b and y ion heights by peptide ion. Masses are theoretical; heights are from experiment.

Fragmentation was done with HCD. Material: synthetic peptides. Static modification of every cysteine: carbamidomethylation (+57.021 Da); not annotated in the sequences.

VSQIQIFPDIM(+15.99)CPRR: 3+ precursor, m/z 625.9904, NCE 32
175.12	17	y1+
187.11	8	b2+
315.17	24	b3+
368.17	1	y5++
424.72	44	y6++
428.25	8	b4+
482.23	2	y7++
530.75	53	y8++
556.31	3	b5+
588.30	2	y4+
604.29	80	y9++
660.83	82	y10++
669.39	2	b6+
724.86	100	y11++
735.34	1	y5+
781.40	71	y12++
845.43	12	y13++
848.42	10	y6+
888.95	16	y14++
1060.50	5	y8+
1207.57	1	y9+

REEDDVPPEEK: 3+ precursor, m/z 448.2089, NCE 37
147.11	8	y1+
276.16	10	y2+
286.15	4	b2+
300.16	9	y5++
405.20	3	y3+
415.19	8	b3+
502.25	31	y4+
530.22	21	b4+
599.30	34	y5+
645.25	100	b5+
744.32	5	b6+

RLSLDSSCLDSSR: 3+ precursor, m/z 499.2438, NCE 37
175.12	22	y1+
262.15	8	y2+
270.19	5	b2+
293.17	3	b5++
336.69	3	b6++
349.18	74	y3+
357.22	16	b3+
369.17	3	y6++
464.21	100	y4+
470.31	28	b4+
577.29	69	y5+
585.34	84	b5+
672.37	25	b6+
737.32	37	y6+
759.40	18	b7+
824.36	8	y7+
911.39	3	y8+
919.43	13	b8+

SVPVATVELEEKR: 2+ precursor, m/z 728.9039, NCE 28
175.12	2	y1+
187.11	2	b2+
284.16	2	b3+
303.21	3	y2+
537.79	6	y9++
561.30	2	y4+
587.33	2	y10++
635.85	100	y11++
674.38	3	y5+
803.43	7	y6+
902.49	5	y7+
1003.54	9	y8+
1074.58	14	y9+
1173.65	3	y10+
1270.70	8	y11+

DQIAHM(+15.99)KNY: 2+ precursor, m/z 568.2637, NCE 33
182.08	8	y1+
244.09	100	b2+
296.12	9	y2+
354.66	4	y5++
357.18	17	b3+
390.18	6	y6++
420.71	4	b7++
424.22	8	y3+
428.21	5	b4+
446.72	8	y7++
477.73	12	b8++
510.75	3	y8++
565.27	10	b5+
571.25	12	y4+
708.31	18	y5+
712.31	7	b6+
779.35	24	y6+
840.40	8	b7+
892.43	13	y7+

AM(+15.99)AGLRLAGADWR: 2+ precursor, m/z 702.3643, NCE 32
175.12	6	y1+
219.08	1	b2+
361.20	100	y2+
593.33	1	y11++
604.28	2	y5+
675.32	2	y6+
788.40	3	y7+
1043.53	20	b11+

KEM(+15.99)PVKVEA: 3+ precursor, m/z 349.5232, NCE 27
203.09	45	b3++
219.10	5	y2+
258.14	23	b2+
318.17	8	y3+
321.69	16	y6++
405.18	100	b3+
414.74	39	b7++
446.26	88	y4+
479.26	18	b8++
502.23	25	b4+
545.33	12	y5+
601.30	88	b5+
642.38	23	y6+
729.40	30	b6+

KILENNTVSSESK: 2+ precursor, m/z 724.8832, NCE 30
147.11	12	y1+
234.14	54	y2+
242.19	19	b2+
355.27	15	b3+
363.19	8	y3+
450.22	15	y4+
484.31	8	b4+
537.25	46	y5+
604.29	4	y11++
636.32	15	y6+
737.37	15	y7+
813.45	4	b7+
851.41	15	y8+
912.51	15	b8+
965.45	38	y9+
999.55	8	b9+
1094.50	46	y10+
1207.58	100	y11+
1215.62	19	b11+
1302.65	8	b12+
1320.66	27	y12+

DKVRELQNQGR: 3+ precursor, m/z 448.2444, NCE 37
175.12	60	y1+
232.14	21	y2+
244.13	7	b2+
250.15	4	b4++
314.67	6	b5++
360.20	32	y3+
371.22	5	b6++
474.24	53	y4+
499.30	5	b4+
500.77	23	y8++
550.30	100	y9++
602.30	17	y5+
614.35	24	y10++
628.34	9	b5+
715.38	9	y6+
741.43	8	b6+
844.43	8	y7+
869.48	6	b7+
983.53	3	b8+

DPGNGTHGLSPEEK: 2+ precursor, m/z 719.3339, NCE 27
147.11	2	y1+
276.16	6	y2+
502.25	7	y4+
584.78	2	y11++
589.28	5	y5+
613.29	11	y12++
661.82	100	y13++
679.28	2	b7+
759.39	5	y7+
849.38	2	b9+
896.45	3	y8+
936.42	3	b10+
1054.52	3	y10+
1162.51	4	b12+

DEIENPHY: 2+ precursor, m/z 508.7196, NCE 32
182.08	23	y1+
245.08	100	b2+
319.14	61	y2+
358.16	4	b3+
416.19	82	y3+
530.24	14	y4+
659.28	51	y5+
772.36	44	y6+

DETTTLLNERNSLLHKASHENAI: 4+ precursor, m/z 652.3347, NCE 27
132.10	3	y1+
203.14	1	y2+
245.08	41	b2+
346.12	9	b3+
503.76	4	y9++
560.30	2	y10++
587.29	2	b10++
611.65	3	y16+++
646.34	1	b17+++
649.34	12	y17+++
687.04	16	y18+++
720.72	36	y19+++
741.35	2	y7+
754.40	41	y20+++
788.09	100	y21+++
825.75	1	b22+++
869.45	3	y8+
973.51	3	y17++
1006.51	1	y9+
1080.58	2	y19++
1081.05	2	b19++

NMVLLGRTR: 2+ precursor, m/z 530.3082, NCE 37
175.12	82	y1+
246.09	100	b2+
276.17	10	y2+
345.16	59	b3+
358.23	8	y6++
407.77	24	y7++
432.27	4	y3+
458.24	10	b4+
473.29	25	y8++
489.29	25	y4+
602.37	30	y5+
715.46	48	y6+
784.45	11	b7+
814.53	23	y7+
885.50	7	b8+